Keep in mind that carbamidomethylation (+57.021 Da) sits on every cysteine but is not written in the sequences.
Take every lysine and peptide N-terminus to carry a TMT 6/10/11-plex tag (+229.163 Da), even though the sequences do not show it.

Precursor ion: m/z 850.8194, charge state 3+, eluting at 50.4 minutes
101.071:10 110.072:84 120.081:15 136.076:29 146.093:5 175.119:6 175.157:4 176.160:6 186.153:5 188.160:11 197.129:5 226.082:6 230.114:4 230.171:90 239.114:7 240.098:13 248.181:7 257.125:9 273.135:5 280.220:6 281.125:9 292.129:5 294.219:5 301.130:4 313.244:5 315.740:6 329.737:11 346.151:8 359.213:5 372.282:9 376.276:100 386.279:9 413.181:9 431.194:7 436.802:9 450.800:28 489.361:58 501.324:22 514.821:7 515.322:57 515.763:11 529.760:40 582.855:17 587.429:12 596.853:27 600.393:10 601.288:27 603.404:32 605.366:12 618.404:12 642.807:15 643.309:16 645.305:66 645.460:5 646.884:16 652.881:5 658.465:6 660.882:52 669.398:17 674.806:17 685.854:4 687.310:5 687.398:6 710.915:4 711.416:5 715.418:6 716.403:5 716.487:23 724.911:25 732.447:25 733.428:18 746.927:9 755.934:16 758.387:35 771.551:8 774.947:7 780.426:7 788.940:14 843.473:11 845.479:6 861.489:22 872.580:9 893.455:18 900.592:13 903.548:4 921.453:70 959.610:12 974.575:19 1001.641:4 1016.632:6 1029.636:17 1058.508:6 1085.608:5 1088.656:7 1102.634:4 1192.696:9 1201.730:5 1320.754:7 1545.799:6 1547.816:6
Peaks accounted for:
- 376.276: y1+
- 230.171: intact tag
- 489.361: y2+
- 515.322: b5++
- 660.882: b7++
- 136.076: Imm-Y
- 450.800: b4++
- 596.853: b6++
- 724.911: b8++
- 732.447: y4+
- 861.489: y5+
- 974.575: y6+
- 1029.636: b5+
- 788.940: b9++
- 900.592: b4+
- 587.429: b1+
- 618.404: y3+
- 843.473: y5-H2O+
- 329.737: b2++
- 101.071: Imm-Q
- 600.393: y3-H2O+
- 1192.696: b6+
- 386.279: b3++
- 771.551: b3+
- 1320.754: b7+
- 780.426: b9-NH3++
- 845.479: b10++
- 658.465: b2+
- 715.418: y4-NH3+
- 294.219: b1++
- 716.403: b8-NH3++
- 1085.608: y7-NH3+
- 1001.641: a5+
- 1102.634: y7+
Peptide candidates: {"KALEEYQQQLENELK": 0.99}
Error: +2.1 ppm
Explained intensity: 45%
Cleavages seen: 14 of 14
Source protein: Utrophin (Utrn, E9Q6R7)
Protein positions: 891-905
Organism: Mus musculus

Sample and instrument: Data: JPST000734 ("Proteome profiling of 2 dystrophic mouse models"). Species sampled: Mus musculus. Proteome profiling of tibialis anterior muscle from wild-type C57BL/6 mice and two dystrophin-deficient Duchenne muscular dystrophy models (mdx and mdx52) at three ages, with three mice per group. Each age was analysed as one TMT10 set containing all three genotypes, then fractionated by peptide isoelectric focusing. Digestion enzyme: trypsin. Peptides were fragmented with HCD and the spectra were recorded on Q Exactive.